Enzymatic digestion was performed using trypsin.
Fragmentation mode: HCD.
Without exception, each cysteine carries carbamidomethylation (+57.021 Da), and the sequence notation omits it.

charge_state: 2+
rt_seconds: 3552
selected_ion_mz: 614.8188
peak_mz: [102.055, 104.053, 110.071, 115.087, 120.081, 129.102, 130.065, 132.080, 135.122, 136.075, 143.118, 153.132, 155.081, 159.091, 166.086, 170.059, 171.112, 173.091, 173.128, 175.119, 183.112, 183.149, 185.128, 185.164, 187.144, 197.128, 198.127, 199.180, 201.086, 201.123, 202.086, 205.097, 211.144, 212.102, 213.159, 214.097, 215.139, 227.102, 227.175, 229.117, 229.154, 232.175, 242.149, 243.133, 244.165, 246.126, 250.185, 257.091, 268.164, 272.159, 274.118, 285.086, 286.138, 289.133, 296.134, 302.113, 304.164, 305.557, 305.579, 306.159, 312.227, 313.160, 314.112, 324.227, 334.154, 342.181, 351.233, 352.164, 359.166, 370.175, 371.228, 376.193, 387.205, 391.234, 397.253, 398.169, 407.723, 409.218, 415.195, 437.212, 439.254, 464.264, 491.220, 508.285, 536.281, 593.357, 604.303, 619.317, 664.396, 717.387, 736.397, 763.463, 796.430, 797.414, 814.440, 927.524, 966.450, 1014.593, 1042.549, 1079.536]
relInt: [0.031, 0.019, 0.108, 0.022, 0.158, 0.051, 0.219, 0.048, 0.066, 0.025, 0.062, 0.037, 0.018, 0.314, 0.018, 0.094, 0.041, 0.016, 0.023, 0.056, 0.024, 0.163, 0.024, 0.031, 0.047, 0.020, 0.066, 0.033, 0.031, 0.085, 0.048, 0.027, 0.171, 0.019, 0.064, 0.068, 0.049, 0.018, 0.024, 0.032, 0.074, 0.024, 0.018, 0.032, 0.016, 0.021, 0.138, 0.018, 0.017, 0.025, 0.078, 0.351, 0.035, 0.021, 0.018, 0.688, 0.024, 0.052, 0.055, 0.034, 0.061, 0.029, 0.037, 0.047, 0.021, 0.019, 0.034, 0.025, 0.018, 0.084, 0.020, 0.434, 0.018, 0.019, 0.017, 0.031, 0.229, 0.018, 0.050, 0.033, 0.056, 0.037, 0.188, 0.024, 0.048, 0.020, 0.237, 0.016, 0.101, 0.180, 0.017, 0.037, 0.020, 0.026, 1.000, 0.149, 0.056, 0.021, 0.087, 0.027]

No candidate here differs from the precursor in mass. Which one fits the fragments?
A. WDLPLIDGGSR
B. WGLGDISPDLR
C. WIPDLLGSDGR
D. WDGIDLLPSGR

Answer: A (WDLPLIDGGSR). b and y ions that find a matching peak: 12 for A, 2 for B, 5 for C and 5 for D.

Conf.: 0.99
Marked peaks:
* 175.12 = y1
* 376.19 = y4
* 491.22 = y5
* 604.30 = y6
* 717.39 = y7
* 814.44 = y8
* 407.72 = y8++
* 927.52 = y9
* 464.26 = y9++
* 1042.55 = y10
* 302.11 = b2
* 415.20 = b3
* 359.17 = y4-NH3
* 796.43 = y8-H2O
* 797.41 = y8-NH3
* 274.12 = a2
* 387.21 = a3
* 183.15 = int. LP-CO
* 199.18 = int. LI-CO
* 201.12 = int. DL-CO
* 211.14 = int. LP
* 227.18 = int. LI
* 229.12 = int. DL
* 286.14 = int. IDG
* 324.23 = int. LPL
* 439.25 = int. DLPL
* 159.09 = imm. W